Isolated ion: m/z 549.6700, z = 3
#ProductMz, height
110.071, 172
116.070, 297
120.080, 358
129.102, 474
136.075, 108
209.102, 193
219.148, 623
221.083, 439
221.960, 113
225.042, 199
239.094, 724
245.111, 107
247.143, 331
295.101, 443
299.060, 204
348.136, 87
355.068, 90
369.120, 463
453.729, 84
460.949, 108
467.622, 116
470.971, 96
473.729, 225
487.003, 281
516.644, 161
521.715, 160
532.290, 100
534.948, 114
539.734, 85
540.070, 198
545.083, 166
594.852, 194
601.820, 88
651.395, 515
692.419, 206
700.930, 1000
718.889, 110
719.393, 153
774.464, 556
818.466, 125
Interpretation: VFVLNKKNKLTQSK (fairly high)
Mods: none | Mass error: +0.1 ppm | Bonds covered: 5 of 13 | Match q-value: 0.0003 | Protein: Complement C3 (C3, P01024) | Location: 602-615 | Organism: Homo sapiens
Ions assigned:
y12²⁺ 700.930
a2 219.148
y13²⁺ 774.464
y11²⁺ 651.395
y1-H2O 129.102
Imm-F 120.080
b2 247.143
y12-NH3²⁺ 692.419
y10²⁺ 594.852
y13³⁺ 516.644
y7 818.466
y12³⁺ 467.622

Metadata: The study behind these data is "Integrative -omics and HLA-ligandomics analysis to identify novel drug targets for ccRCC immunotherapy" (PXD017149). organism=Homo sapiens. Experimental condition: material: tumor tissue; clinical group: clear cell renal cell carcinoma; extract: HLA class II peptides (Tü39 and L243 immunoprecipitation). Digestion enzyme: none used. The measurements used LTQ Orbitrap as the mass spectrometer and HCD for fragmentation.